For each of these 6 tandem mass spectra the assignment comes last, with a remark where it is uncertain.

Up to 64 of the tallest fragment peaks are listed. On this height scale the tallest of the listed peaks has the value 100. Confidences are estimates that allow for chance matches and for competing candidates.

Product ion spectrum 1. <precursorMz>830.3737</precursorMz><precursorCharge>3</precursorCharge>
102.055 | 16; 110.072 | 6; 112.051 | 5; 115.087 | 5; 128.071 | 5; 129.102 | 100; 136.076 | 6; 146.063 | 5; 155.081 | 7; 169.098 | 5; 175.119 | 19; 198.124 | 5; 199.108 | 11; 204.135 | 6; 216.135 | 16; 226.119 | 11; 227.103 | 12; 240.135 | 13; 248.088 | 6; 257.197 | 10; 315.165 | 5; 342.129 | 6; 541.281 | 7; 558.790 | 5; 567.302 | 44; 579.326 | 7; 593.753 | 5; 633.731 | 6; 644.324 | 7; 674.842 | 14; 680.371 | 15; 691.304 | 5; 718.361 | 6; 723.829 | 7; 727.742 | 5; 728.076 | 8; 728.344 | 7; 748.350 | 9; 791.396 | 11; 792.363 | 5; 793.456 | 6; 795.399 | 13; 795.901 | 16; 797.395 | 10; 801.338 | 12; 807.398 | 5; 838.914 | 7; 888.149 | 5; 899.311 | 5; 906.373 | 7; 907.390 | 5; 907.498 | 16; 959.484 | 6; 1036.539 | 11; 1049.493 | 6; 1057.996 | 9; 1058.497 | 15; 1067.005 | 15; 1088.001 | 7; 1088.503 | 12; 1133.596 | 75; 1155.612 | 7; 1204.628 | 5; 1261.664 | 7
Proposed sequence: unidentified

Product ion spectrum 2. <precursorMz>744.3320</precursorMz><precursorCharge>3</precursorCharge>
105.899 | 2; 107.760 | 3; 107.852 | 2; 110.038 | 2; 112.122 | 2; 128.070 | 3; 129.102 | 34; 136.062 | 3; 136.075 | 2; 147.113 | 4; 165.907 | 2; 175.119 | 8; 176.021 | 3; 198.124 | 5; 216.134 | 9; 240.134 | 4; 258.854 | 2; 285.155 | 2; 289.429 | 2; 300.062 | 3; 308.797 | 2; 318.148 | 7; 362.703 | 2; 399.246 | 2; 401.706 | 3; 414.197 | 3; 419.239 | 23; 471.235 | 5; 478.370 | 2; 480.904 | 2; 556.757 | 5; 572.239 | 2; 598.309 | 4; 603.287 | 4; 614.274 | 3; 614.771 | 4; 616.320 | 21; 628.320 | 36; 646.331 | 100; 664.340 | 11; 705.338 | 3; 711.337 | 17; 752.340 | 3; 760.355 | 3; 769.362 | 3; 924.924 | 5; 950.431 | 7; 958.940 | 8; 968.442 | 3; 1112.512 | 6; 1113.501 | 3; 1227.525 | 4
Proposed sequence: no peptide assigned

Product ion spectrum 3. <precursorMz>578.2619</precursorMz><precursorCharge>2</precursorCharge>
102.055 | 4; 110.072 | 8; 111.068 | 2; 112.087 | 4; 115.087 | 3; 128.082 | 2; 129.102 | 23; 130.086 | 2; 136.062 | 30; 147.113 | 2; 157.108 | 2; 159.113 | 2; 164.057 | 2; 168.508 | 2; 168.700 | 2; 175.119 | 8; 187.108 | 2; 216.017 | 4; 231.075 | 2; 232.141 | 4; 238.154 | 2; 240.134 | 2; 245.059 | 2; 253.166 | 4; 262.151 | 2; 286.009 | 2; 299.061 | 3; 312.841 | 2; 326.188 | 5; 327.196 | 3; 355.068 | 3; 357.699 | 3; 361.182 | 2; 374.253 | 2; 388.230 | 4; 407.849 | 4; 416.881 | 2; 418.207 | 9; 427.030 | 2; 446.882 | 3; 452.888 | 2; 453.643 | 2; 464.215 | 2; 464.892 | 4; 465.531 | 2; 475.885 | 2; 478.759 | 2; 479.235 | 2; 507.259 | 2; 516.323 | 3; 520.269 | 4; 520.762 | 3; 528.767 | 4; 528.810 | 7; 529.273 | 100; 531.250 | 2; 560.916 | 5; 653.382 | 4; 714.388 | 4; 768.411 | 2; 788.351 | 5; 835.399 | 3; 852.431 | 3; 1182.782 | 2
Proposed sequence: not identified

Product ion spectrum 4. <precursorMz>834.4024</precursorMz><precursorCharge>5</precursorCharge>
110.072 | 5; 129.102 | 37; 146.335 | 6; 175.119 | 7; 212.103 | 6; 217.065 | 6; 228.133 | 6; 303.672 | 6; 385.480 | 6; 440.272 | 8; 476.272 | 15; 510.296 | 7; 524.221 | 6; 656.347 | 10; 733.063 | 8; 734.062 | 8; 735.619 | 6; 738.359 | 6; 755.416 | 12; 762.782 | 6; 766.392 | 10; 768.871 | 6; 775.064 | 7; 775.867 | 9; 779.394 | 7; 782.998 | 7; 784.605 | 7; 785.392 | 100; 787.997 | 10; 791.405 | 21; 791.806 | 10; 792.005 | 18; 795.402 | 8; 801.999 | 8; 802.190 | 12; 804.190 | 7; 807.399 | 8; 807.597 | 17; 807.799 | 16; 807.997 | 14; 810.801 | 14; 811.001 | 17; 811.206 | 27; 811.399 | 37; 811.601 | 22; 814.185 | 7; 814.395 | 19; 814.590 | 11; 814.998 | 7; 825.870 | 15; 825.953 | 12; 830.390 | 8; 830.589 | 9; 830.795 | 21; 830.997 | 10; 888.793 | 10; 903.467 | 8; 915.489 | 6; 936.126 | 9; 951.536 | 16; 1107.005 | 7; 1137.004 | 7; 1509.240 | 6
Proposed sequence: no confident match

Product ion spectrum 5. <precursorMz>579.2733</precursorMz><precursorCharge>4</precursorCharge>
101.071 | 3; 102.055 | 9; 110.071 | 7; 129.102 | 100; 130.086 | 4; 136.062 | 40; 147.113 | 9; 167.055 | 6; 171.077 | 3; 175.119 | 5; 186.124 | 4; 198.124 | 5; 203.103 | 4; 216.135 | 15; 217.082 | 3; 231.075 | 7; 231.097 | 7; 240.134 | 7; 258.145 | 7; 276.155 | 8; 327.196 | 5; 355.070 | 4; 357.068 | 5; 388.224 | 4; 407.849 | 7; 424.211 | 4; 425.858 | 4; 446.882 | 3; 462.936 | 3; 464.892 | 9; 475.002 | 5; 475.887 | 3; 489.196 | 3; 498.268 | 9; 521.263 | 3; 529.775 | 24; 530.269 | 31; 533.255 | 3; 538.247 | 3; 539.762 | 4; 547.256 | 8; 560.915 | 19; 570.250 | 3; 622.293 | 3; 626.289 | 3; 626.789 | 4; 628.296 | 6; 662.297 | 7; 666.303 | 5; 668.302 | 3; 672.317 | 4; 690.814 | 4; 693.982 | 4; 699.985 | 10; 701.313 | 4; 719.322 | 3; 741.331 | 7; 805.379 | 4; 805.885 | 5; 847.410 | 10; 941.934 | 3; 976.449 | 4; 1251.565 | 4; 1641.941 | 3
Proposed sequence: none found

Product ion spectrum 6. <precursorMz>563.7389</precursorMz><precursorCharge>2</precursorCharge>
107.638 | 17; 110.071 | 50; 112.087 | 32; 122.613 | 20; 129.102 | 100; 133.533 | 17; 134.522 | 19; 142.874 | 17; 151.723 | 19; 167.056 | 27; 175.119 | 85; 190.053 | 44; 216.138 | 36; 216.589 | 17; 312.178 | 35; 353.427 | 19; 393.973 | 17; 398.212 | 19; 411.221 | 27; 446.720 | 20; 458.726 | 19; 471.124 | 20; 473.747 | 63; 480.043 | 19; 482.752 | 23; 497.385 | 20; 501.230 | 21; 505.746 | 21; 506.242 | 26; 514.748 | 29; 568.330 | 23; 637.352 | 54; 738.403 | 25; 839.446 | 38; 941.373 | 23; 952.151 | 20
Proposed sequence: (ac)-M(ox)TTS(ph)QKHR
Posterior probability: 0.95
Modifications: acetylation on the N-terminus, oxidation on M1 and phosphorylation on S4; Organism: Homo sapiens
Fragment annotation: {"imm. H": 110.071, "imm. R-NH3": 112.087, "y1": 175.119, "b1": 190.053, "y2": 312.178, "prec-H3PO4²⁺": 514.748, "y4": 568.330, "y5-H3PO4": 637.352, "y6-H3PO4": 738.403, "y7-H3PO4": 839.446}

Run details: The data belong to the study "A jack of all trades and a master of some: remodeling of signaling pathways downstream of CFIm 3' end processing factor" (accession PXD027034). This one is from Homo sapiens. The instrument used was Q Exactive HF.